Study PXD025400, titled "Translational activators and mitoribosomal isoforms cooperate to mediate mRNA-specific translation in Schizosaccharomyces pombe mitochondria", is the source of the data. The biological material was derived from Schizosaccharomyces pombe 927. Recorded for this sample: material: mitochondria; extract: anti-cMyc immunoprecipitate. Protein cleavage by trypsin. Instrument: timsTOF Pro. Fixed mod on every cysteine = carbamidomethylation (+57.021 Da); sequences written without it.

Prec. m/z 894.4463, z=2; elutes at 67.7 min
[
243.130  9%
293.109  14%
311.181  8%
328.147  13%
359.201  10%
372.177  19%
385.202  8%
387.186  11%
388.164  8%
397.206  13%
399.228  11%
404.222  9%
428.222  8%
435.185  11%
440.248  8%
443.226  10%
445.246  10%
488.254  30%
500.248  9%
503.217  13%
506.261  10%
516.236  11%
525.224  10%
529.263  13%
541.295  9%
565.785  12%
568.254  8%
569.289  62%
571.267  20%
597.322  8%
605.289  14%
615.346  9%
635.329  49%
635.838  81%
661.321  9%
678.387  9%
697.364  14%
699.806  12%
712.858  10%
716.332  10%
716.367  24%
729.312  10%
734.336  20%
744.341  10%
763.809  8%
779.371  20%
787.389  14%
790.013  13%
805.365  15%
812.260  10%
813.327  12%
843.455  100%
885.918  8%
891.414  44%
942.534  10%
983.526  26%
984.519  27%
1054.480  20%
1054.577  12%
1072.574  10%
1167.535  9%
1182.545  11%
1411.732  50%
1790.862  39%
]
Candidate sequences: {"AQIEEYAPVAEVPM(ox)PK": "highly likely, 90%"}
Mods: oxidation on M14
Formula: C80H126N18O26S
Precursor error: -1.7 ppm
Share of listed intensity explained: 16%
Bonds covered: 6 of 15
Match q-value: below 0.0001
From protein: Chromatin structure-remodeling complex subunit sfh1 (sfh1, Q9USM3)
Residues: 175-190
Species: Schizosaccharomyces pombe
Neutral mass: 1786.878 Da
Residues the ladder does not order: A1-E5, P8-V9, E11-V12, P13-K16
Peak annotations: 488.25 [y4]; 983.53 [y9]; 716.37 [y6]; 571.27 [b5]; 734.34 [b6]; 805.37 [b7]; 787.39 [y7]; 1054.58 [y10]; 716.33 [b6-H2O]; 885.92 [p-NH3²⁺]